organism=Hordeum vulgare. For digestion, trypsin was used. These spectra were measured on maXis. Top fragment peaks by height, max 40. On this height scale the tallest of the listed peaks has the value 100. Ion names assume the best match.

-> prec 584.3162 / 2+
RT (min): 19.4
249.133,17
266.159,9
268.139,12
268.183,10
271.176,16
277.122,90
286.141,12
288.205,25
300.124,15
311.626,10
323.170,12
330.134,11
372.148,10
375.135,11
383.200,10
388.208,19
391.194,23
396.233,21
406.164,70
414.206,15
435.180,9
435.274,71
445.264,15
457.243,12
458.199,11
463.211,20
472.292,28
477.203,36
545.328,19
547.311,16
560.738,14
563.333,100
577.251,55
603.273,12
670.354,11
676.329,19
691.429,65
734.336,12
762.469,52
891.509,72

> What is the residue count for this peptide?
A total of 9 residues.

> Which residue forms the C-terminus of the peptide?
Arginine, R.

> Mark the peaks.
{"271.176": "y2-17", "277.122": "b2", "288.205": "y2", "330.134": "int EEA", "406.164": "b3", "435.274": "y3", "457.243": "int EAKQ", "477.203": "b4", "563.333": "y4", "691.429": "y5", "762.469": "y6", "891.509": "y7"}

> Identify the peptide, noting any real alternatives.
FEEAKQFIR - 0.99